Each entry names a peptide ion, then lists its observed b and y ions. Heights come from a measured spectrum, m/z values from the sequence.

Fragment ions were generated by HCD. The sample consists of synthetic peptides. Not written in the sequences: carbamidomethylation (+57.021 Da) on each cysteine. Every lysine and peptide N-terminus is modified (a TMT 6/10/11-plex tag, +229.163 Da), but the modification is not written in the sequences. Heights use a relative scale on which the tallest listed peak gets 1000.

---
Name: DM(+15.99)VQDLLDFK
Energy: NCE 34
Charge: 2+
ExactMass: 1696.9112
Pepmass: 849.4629
mz_values: [345.197,376.276,492.233,523.344,591.301,638.371,719.360,751.455,834.386,864.539,947.471,979.566,1060.555,1107.625,1175.582,1206.693,1353.729]
intensity_values: [640,270,90,1000,50,210,30,120,110,260,40,100,20,60,80,50,10]
annotation: ["b1","y1","b2","y2","b3","y3","b4","y4","b5","y5","b6","y6","b7","y7","b8","y8","y9"]

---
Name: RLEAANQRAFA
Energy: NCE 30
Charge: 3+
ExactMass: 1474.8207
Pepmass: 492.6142
mz_values: [193.639,237.123,314.703,350.221,385.740,442.761,464.262,506.790,592.320,706.363,777.400,848.437]
intensity_values: [378,473,1000,257,297,432,541,365,311,567,432,351]
annotation: ["b1²⁺","y2","b3²⁺","b4²⁺","b5²⁺","b6²⁺","y4","b7²⁺","y5","y6","y7","y8"]

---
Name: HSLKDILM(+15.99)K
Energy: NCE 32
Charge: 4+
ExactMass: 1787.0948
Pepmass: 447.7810
mz_values: [184.118,227.634,262.159,284.176,308.873,318.701,347.215,367.229,375.243,376.276,384.910,422.604,454.261,462.805,520.319,523.311,576.861,611.386,633.403,636.395]
intensity_values: [20,30,30,20,100,50,1000,60,10,260,90,20,60,70,960,350,350,20,80,100]
annotation: ["b1²⁺","b2²⁺","y2²⁺","b3²⁺","b4³⁺","y3²⁺","b5³⁺","b1","y4²⁺","y1","b6³⁺","b7³⁺","b2","b4²⁺","b5²⁺","y2","b6²⁺","y6²⁺","b7²⁺","y3"]

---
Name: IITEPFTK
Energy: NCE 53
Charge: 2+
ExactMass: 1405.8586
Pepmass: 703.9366
mz_values: [343.254,376.276,456.338,477.323,557.386,624.392,686.429,721.445]
intensity_values: [1000,230,280,150,120,50,30,90]
annotation: ["b1","y1","b2","y2","b3","y3","b4","y4"]

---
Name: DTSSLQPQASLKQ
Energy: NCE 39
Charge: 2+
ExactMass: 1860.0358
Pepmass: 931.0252
mz_values: [147.076,345.197,446.245,504.334,533.277,617.418,620.309,704.450,733.393,775.488,857.991,861.452,903.546,958.504,1000.599,1086.563,1128.657,1157.600,1241.741,1244.632,1328.774,1357.716,1415.806]
intensity_values: [20,670,280,510,410,180,1000,240,540,200,60,760,50,20,530,70,40,40,20,40,10,20,10]
annotation: ["y1","b1","b2","y2","b3","y3","b4","y4","b5","y5","b12²⁺","b6","y6","b7","y7","b8","y8","b9","y9","b10","y10","b11","y11"]

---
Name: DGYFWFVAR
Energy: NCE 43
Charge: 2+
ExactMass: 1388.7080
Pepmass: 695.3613
mz_values: [175.119,246.156,345.197,402.219,492.293,565.282,678.372,712.350,825.441,898.430,988.504,1045.525,1144.567]
intensity_values: [1000,160,270,210,90,500,60,680,40,250,10,300,20]
annotation: ["y1","y2","b1","b2","y4","b3","y5","b4","y6","b5","y7","y8","b7"]

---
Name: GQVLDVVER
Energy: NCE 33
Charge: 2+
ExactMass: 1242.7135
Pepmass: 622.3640
mz_values: [175.119,287.192,304.162,403.230,415.250,502.298,514.319,617.325,627.403,730.409,742.430,829.478,841.498,940.567,957.536,1069.609]
intensity_values: [630,80,30,30,170,740,180,60,80,90,1000,90,380,220,70,340]
annotation: ["y1","b1","y2","y3","b2","y4","b3","y5","b4","y6","b5","y7","b6","b7","y8","b8"]

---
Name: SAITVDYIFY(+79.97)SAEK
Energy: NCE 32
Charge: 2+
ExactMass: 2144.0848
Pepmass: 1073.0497
mz_values: [317.202,376.276,388.239,501.323,505.318,576.355,602.371,663.387,701.440,816.466,906.417,979.530,1053.486,1092.614,1166.570,1329.633,1444.660,1543.728,1644.776]
intensity_values: [250,1000,440,720,180,190,430,190,310,810,140,270,360,320,170,380,170,110,130]
annotation: ["b1","y1","b2","b3","y2","y3","b4","y4","b5","b6","y5","b7","y6","b8","y7","y8","y9","y10","y11"]

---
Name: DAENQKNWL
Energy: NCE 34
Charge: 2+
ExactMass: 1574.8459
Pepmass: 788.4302
mz_values: [345.197,416.234,545.277,572.822,616.335,629.843,659.320,722.883,787.378,789.482,917.541,1031.583,1160.626,1231.663]
intensity_values: [960,300,480,460,130,1000,330,350,420,260,90,170,60,170]
annotation: ["b1","b2","b3","b6²⁺","y8²⁺","b7²⁺","b4","b8²⁺","b5","y4","y5","y6","y7","y8"]

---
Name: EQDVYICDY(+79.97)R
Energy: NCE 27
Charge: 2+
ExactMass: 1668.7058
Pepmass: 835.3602
mz_values: [175.119,359.213,418.149,487.271,533.176,602.298,693.206,701.367,806.290,864.430,969.354,977.514,1068.422,1137.545,1183.449,1252.572,1311.508]
intensity_values: [70,140,1000,60,30,390,80,120,70,130,110,130,260,40,40,500,30]
annotation: ["y1","b1","y2","b2","y3","b3","y4","b4","y5","b5","y6","b6","y7","b7","y8","b8","y9"]